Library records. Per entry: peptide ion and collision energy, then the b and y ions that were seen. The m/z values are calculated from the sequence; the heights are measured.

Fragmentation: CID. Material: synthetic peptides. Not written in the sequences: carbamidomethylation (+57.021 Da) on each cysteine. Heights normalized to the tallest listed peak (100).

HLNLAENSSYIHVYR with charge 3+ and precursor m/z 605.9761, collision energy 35
239.6423 = 0.12 b4(2+)
287.6584 = 0.36 y4(2+)
339.6821 = 7.15 b6(2+)
365.1932 = 5.88 b3
396.7036 = 2.47 b7(2+)
425.7321 = 8.11 y6(2+)
437.2507 = 38.72 y3
469.2481 = 8.20 y7(2+)
478.2773 = 15.81 b4
483.7356 = 0.64 b9(2+)
512.7642 = 5.12 y8(2+)
549.3143 = 21.92 b5
565.2673 = 1.49 b10(2+)
574.3096 = 100.00 y4
621.8093 = 0.54 b11(2+)
634.3069 = 5.81 y10(2+)
669.8255 = 13.98 y11(2+)
678.3569 = 24.91 b6
687.3937 = 53.61 y5
690.3387 = 17.69 b12(2+)
726.3675 = 13.35 y12(2+)
783.3890 = 65.82 y13(2+)
792.3999 = 12.34 b7
821.4046 = 8.84 b14(2+)
839.9310 = 43.02 y14(2+)
850.4570 = 30.79 y6
879.4319 = 9.47 b8
937.4890 = 22.50 y7
966.4639 = 11.83 b9
1024.5210 = 9.78 y8
1129.5272 = 17.99 b10
1138.5640 = 7.67 y9
1242.6113 = 11.76 b11
1267.6066 = 5.00 y10
1338.6437 = 3.10 y11
1379.6703 = 0.02 b12
1451.7278 = 0.14 y12

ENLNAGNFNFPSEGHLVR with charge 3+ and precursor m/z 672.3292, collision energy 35
244.0928 = 1.67 b2
262.6688 = 0.18 y4(2+)
274.1874 = 0.43 y2
291.1795 = 0.33 y5(2+)
355.7008 = 0.47 y6(2+)
357.1768 = 2.10 b3
387.2714 = 0.64 y3
399.2169 = 0.96 y7(2+)
447.7432 = 19.49 y8(2+)
471.2198 = 1.38 b4
521.2775 = 10.14 y9(2+)
524.3303 = 34.91 y4
542.2569 = 4.30 b5
578.2989 = 12.15 y10(2+)
581.3518 = 4.43 y5
599.2784 = 0.51 b6
651.8331 = 18.74 y11(2+)
708.8546 = 11.24 y12(2+)
710.3944 = 0.57 y6
713.3213 = 0.49 b7
737.3653 = 100.00 y13(2+)
772.8839 = 37.72 y14(2+)
797.4265 = 0.89 y7
814.8580 = 0.43 b15(2+)
829.9053 = 37.67 y15(2+)
860.3897 = 0.79 b8
886.4474 = 14.29 y16(2+)
894.4792 = 6.23 y8
920.9343 = 0.58 b17(2+)
943.4688 = 0.49 y17(2+)
974.4326 = 0.73 b9
1041.5476 = 0.95 y9
1121.5011 = 0.53 b10
1155.5906 = 0.44 y10
1218.5538 = 0.03 b11
1305.5858 = 0.03 b12
1416.7019 = 0.06 y12

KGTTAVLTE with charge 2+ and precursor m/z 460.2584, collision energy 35
148.0604 = 39.53 y1
186.1237 = 0.51 b2
194.6132 = 0.45 b4(2+)
230.1317 = 1.10 b5(2+)
249.1081 = 27.27 y2
287.1714 = 0.20 b3
336.2080 = 1.42 b7(2+)
362.1922 = 1.40 y3
386.7318 = 32.47 b8(2+)
388.2191 = 6.16 b4
461.2606 = 0.05 y4
532.2977 = 5.38 y5
558.3246 = 1.88 b6
633.3454 = 2.03 y6
671.4086 = 36.96 b7
734.3931 = 0.68 y7
772.4564 = 100.00 b8
791.4146 = 15.69 y8

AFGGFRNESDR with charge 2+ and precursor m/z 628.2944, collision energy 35
175.1190 = 0.30 y1
219.1128 = 3.20 b2
276.1343 = 1.28 b3
290.1459 = 2.63 y2
333.1557 = 1.40 b4
377.1779 = 26.78 y3
388.6859 = 1.24 y6(2+)
440.2090 = 1.57 b8(2+)
462.2201 = 2.30 y7(2+)
480.2242 = 1.61 b5
490.7309 = 3.44 y8(2+)
506.2205 = 4.64 y4
519.2416 = 6.67 y9(2+)
541.2385 = 1.65 b10(2+)
592.7758 = 5.17 y10(2+)
620.2634 = 92.14 y5
636.3253 = 6.61 b6
750.3682 = 4.24 b7
776.3646 = 0.35 y6
879.4108 = 36.50 b8
923.4330 = 0.21 y7
966.4428 = 5.62 b9
980.4544 = 0.81 y8
1037.4760 = 0.67 y9
1081.4697 = 100.00 b10

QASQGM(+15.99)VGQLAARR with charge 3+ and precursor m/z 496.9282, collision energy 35
166.1137 = 0.42 y2(2+)
175.1190 = 2.51 y1
200.1030 = 1.85 b2
237.1508 = 0.89 y4(2+)
287.1350 = 3.40 b3
293.6928 = 1.78 y5(2+)
331.2201 = 0.83 y2
357.7221 = 1.47 y6(2+)
386.2328 = 18.18 y7(2+)
415.1936 = 2.46 b4
435.7670 = 11.27 y8(2+)
473.2943 = 3.59 y4
509.2847 = 8.48 y9(2+)
537.7955 = 100.00 y10(2+)
586.3784 = 5.41 y5
601.8248 = 13.73 y11(2+)
619.2504 = 9.86 b6
645.3408 = 29.47 y12(2+)
680.8593 = 11.61 y13(2+)
714.4370 = 0.45 y6
718.3188 = 2.02 b7
771.4584 = 0.40 y7
775.3403 = 2.97 b8
870.5268 = 0.25 y8
1074.5836 = 0.06 y10

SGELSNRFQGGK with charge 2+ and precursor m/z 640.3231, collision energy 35
204.1343 = 5.85 y2
261.1557 = 35.18 y3
274.1034 = 27.12 b3
387.1874 = 6.83 b4
389.2143 = 8.16 y4
403.7170 = 1.45 y7(2+)
446.2196 = 1.92 b8(2+)
447.2330 = 19.79 y8(2+)
474.2195 = 4.25 b5
503.7751 = 100.00 y9(2+)
510.2489 = 1.17 b9(2+)
536.2827 = 22.67 y5
538.7596 = 1.38 b10(2+)
567.2703 = 2.48 b11(2+)
568.2964 = 28.61 y10(2+)
588.2624 = 3.89 b6
596.8071 = 12.88 y11(2+)
692.3839 = 14.55 y6
744.3635 = 29.71 b7
806.4268 = 34.35 y7
891.4319 = 31.69 b8
893.4588 = 88.82 y8
1006.5428 = 17.20 y9
1019.4905 = 82.47 b9
1076.5120 = 23.10 b10
1133.5334 = 29.57 b11
1135.5854 = 2.54 y10
1192.6069 = 0.17 y11

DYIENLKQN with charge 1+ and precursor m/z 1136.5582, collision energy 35
389.2143 = 8.09 y3
392.1816 = 2.31 b3
502.2984 = 4.82 y4
521.2242 = 2.61 b4
616.3413 = 9.78 y5
635.2672 = 7.27 b5
745.3839 = 6.41 y6
748.3512 = 52.69 b6
858.4680 = 7.29 y7
876.4462 = 6.03 b7
1004.5048 = 100.00 b8
1021.5313 = 57.81 y8

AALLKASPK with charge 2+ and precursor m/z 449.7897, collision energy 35
143.0815 = 4.88 b2
147.1128 = 4.44 y1
244.1656 = 11.72 y2
249.1759 = 1.11 b5(2+)
256.1656 = 32.30 b3
265.6685 = 1.31 y5(2+)
284.6945 = 3.37 b6(2+)
322.2105 = 6.20 y6(2+)
328.2105 = 0.66 b7(2+)
331.1976 = 12.27 y3
369.2496 = 16.46 b4
376.7369 = 2.53 b8(2+)
378.7525 = 100.00 y7(2+)
402.2347 = 20.37 y4
414.2711 = 33.20 y8(2+)
497.3446 = 2.47 b5
530.3297 = 46.00 y5
568.3817 = 9.66 b6
643.4138 = 46.92 y6
655.4138 = 15.33 b7
752.4665 = 7.32 b8
756.4978 = 21.75 y7
827.5349 = 0.85 y8

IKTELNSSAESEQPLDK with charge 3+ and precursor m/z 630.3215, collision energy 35
188.1155 = 0.76 y3(2+)
242.1863 = 15.39 b2
262.1397 = 9.37 y2
293.1840 = 1.37 b5(2+)
343.2340 = 5.55 b3
350.2054 = 4.28 b6(2+)
365.1925 = 2.95 y6(2+)
375.2238 = 8.65 y3
408.7085 = 16.37 y7(2+)
437.2375 = 8.00 b8(2+)
472.2766 = 100.00 y4
473.2298 = 30.53 y8(2+)
508.7484 = 10.36 y9(2+)
537.2773 = 36.91 b10(2+)
552.2644 = 12.20 y10(2+)
580.7933 = 28.59 b11(2+)
585.3607 = 22.48 b5
595.7804 = 19.41 y11(2+)
600.3351 = 58.63 y5
645.3146 = 16.83 b12(2+)
699.4036 = 9.24 b6
709.3439 = 61.36 y13(2+)
729.3777 = 36.53 y6
757.8703 = 9.16 b14(2+)
786.4356 = 10.26 b7
814.4123 = 39.75 b15(2+)
816.4098 = 62.24 y7
824.3890 = 51.16 y15(2+)
871.9258 = 25.63 b16(2+)
873.4677 = 54.82 b8
888.4365 = 5.16 y16(2+)
944.5048 = 18.71 b9
945.4524 = 36.86 y8
1016.4895 = 17.40 y9
1073.5474 = 8.50 b10
1103.5215 = 4.21 y10
1160.5793 = 2.49 b11
1190.5536 = 0.72 y11
1289.6219 = 1.94 b12
1417.6805 = 0.31 y13

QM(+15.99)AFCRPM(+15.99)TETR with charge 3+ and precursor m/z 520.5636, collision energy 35
175.1190 = 5.48 y1
203.1082 = 0.24 y3(2+)
253.6321 = 0.54 y4(2+)
276.1013 = 29.44 b2
276.1666 = 29.44 y2
327.1498 = 0.39 y5(2+)
347.1384 = 1.20 b3
375.6762 = 7.67 y6(2+)
405.2092 = 5.16 y3
405.6729 = 5.16 b6(2+)
453.7267 = 56.45 y7(2+)
454.1993 = 56.45 b7(2+)
494.2068 = 34.86 b4
506.2569 = 18.84 y4
533.7421 = 100.00 y8(2+)
607.2762 = 68.90 y9(2+)
642.7621 = 88.92 b10(2+)
642.7948 = 88.92 y10(2+)
653.2923 = 2.15 y5
654.2374 = 2.70 b5
693.2859 = 7.73 b11(2+)
750.3451 = 10.97 y6
810.3386 = 1.71 b6
906.4462 = 0.48 y7
907.3913 = 1.18 b7
1054.4268 = 0.16 b8
1066.4768 = 0.34 y8

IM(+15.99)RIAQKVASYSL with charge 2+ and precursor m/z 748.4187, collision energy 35
219.1339 = 3.36 y2
261.1267 = 2.33 b2
365.2074 = 1.29 b6(2+)
382.1973 = 11.35 y3
384.2185 = 0.35 y7(2+)
417.2278 = 18.19 b3
429.2549 = 5.72 b7(2+)
448.2478 = 2.23 y8(2+)
469.2293 = 14.54 y4
478.7891 = 16.77 b8(2+)
514.3077 = 29.44 b9(2+)
530.3119 = 19.93 b4
540.2664 = 22.67 y5
540.3084 = 22.67 y10(2+)
557.8237 = 33.20 b10(2+)
601.3490 = 45.29 b5
618.3589 = 12.93 y11(2+)
639.3348 = 100.00 y6
639.3553 = 100.00 b11(2+)
682.8714 = 57.67 b12(2+)
691.8766 = 41.04 y12(2+)
729.4076 = 63.53 b6
767.4298 = 20.12 y7
857.5026 = 38.84 b7
895.4883 = 11.58 y8
956.5710 = 92.38 b8
966.5255 = 10.50 y9
1027.6082 = 49.29 b9
1079.6095 = 8.40 y10
1114.6401 = 9.11 b10
1235.7107 = 3.75 y11
1277.7035 = 3.12 b11
1382.7461 = 0.09 y12